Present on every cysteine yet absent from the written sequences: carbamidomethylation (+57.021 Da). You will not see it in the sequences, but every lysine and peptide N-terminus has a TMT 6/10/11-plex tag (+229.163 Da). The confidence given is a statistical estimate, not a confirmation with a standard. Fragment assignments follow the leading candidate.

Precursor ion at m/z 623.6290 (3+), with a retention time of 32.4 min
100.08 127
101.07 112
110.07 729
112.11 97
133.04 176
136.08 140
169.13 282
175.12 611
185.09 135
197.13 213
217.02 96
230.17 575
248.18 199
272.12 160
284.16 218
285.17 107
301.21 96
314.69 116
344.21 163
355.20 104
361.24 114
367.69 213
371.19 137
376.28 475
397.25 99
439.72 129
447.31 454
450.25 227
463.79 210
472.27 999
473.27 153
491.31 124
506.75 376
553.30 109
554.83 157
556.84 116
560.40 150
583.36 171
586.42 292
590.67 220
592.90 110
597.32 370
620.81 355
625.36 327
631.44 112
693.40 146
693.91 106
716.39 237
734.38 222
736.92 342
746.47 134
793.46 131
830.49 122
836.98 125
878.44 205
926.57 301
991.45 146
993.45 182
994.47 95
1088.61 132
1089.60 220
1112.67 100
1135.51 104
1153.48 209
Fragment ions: 101.07 is immonium Q; 110.07 is immonium H; 133.04 is immonium C(cam); 175.12 is y1; 230.17 is tag ion; 285.17 is y2-H2O; 344.21 is b1; 367.69 is y5++; 439.72 is y7++; 450.25 is y3; 472.27 is b2; 597.32 is y4; 716.39 is b4; 734.38 is y5; 991.45 is b6; 993.45 is y8; 1135.51 is b8; 1153.48 is y9
Matches:
#1 NQPFCDGSHFFQR (prob. 0.99)
Chemical formula: C80[13C]4H118N23[15N]O23S | Mass error: +1.3 ppm | Matched intensity: 40% | Neutral mass: 1867.865 Da | Order not fixed by the main ion series: P3-F4, G7-S8, F11-Q12

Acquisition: The sample was obtained from Rattus norvegicus. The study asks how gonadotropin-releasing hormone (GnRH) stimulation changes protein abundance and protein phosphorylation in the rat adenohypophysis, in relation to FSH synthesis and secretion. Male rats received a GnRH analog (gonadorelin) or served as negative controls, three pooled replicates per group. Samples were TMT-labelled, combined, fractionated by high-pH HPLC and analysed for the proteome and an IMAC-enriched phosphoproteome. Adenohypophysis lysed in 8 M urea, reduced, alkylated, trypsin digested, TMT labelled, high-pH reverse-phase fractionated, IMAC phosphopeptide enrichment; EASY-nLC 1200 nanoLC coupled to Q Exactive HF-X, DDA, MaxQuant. The proteins underwent trypsin digestion. Fragmentation by HCD.